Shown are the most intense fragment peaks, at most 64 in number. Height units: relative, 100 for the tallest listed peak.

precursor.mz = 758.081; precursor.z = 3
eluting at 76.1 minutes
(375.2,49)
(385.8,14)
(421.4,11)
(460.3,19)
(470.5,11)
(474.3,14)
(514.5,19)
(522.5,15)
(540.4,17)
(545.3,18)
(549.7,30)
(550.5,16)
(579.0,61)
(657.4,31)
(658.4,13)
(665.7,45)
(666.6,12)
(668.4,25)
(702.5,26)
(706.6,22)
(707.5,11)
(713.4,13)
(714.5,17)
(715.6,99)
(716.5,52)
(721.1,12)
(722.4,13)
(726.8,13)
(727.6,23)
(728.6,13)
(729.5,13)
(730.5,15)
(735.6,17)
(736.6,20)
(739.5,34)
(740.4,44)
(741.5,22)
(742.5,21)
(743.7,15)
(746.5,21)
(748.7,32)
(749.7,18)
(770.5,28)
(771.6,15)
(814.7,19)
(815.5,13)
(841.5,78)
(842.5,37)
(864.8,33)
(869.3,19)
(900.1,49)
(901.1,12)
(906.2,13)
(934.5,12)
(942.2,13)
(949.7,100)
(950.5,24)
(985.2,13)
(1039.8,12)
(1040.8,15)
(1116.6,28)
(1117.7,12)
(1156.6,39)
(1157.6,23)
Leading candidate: [TMT6plex]-IVWVSSGSAPQSEAVAVAER, 90%
Mods: a TMT 6/10/11-plex tag on the N-terminus
Molecular formula: C97[13C]4H163N26[15N]O32
Monoisotopic mass: 2271.2062 Da
Matched intensity: 29%
Cleavages seen: 6 of 19
Source protein: ATP phosphoribosyltransferase regulatory subunit (hisZ, Q55267)
Residues: 396-415
Taxon: Synechococcus elongatus
Neutral mass: 2271.221 Da
Residues the ladder does not order: I1-V4, S5-A9, P10-V15, E19-R20
Explained peaks: 375.2 -> y3, 474.3 -> y4, 545.3 -> y5, 579.0 -> y11^2+, 727.6 -> b4, 728.6 -> b4 13C, 864.8 -> b15^2+, 900.1 -> b16^2+, 949.7 -> b17^2+, 985.2 -> b18^2+, 1116.6 -> b9, 1117.7 -> b9 13C, 1156.6 -> y11, 1157.6 -> y11 13C

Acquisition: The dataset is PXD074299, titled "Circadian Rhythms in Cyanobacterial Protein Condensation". Sample: Synechococcus elongatus PCC 7942 = FACHB-805. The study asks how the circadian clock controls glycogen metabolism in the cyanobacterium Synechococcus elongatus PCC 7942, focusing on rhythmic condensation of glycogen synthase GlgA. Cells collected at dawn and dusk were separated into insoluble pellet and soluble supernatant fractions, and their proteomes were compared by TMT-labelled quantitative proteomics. Recorded for this sample: strain: PCC 7942; time: dawn; extract: soluble supernatant fraction. The protease here was trypsin. Mass spectrometer: Orbitrap Fusion Lumos. Fragmentation method: CID. MS2 resolution: low (0.5 m/z tolerance).